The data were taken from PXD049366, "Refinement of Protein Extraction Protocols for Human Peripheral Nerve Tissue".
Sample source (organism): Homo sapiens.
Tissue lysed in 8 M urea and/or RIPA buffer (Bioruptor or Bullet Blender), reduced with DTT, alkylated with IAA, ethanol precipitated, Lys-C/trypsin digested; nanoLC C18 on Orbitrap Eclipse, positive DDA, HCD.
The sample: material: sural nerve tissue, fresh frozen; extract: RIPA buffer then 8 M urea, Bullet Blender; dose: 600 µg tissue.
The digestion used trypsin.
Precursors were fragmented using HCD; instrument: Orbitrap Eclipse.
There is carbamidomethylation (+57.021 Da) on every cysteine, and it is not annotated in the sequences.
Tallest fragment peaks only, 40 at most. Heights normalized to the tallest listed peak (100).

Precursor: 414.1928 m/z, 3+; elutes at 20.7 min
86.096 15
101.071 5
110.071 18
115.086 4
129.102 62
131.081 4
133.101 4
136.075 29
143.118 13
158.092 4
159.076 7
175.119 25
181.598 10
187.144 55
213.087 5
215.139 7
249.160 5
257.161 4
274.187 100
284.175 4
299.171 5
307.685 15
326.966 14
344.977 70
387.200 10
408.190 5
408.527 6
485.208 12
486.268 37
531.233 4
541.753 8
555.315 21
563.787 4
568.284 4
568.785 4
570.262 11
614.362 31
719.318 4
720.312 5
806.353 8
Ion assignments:
mz,ion
86.096,imm L/I
110.071,imm H
129.102,y(1)-H2O
131.081,a(2)
136.075,imm Y
159.076,b(2)
284.175,y(2)
408.190,precursor-H2O 3+
408.527,precursor-H2O 3+ isotope
485.208,y(8) 2+
531.233,y(4)
541.753,y(9) 2+
570.262,y(10) 2+
719.318,y(6)
806.353,y(7)
Hits:
#1 TGIYSSTSCHK [high]
Molecular formula: C51H81N15O19S | Precursor mass error: +1.0 ppm | Cleavages seen: 7 of 10 | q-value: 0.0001 | Protein: Pro-cathepsin H (CTSH, P09668) | Location: 264-274 | Protein's organism: Homo sapiens | Neutral mass: 1239.557 Da | Order not shown by the fragments: S6-T7, S8-C9, H10-K11